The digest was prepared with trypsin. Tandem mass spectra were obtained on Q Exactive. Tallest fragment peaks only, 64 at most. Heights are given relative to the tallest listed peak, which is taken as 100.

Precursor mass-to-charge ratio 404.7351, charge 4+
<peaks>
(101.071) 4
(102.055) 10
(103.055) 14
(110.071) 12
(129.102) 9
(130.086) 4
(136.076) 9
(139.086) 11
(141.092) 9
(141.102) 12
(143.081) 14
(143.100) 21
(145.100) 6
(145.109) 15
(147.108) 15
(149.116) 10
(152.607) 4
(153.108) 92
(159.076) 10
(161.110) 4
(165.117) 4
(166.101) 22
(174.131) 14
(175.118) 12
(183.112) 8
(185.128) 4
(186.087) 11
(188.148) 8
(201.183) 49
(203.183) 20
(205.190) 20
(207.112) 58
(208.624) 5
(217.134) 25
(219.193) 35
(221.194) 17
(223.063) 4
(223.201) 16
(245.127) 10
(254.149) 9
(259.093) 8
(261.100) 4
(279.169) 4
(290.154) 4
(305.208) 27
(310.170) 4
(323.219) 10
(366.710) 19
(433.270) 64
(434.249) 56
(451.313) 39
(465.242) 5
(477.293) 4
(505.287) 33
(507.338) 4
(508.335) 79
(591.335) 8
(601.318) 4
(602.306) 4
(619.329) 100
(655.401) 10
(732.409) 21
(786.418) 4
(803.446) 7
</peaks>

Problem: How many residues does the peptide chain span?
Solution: Residues: 10.

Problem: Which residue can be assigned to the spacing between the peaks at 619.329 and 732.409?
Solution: A residue mass of 113.084, that of leucine or isoleucine (L/I), matches the observed gap of 113.080.

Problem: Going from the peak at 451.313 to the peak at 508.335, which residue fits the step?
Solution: It works out to 57.022, which fits glycine (G) (residue mass 57.021).

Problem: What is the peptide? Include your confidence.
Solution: [+304.2054]-EANLAASFGK[+304.2054] (prob. 0.99)

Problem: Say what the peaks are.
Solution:
  102.055 immonium E
  305.208 cleaved tag
  434.249 b1
  451.313 y1
  477.293 a2
  505.287 b2
  508.335 y2
  591.335 a3
  601.318 b3-18
  602.306 b3-17
  619.329 b3
  655.401 y3
  732.409 b4
  786.418 b5-17
  803.446 b5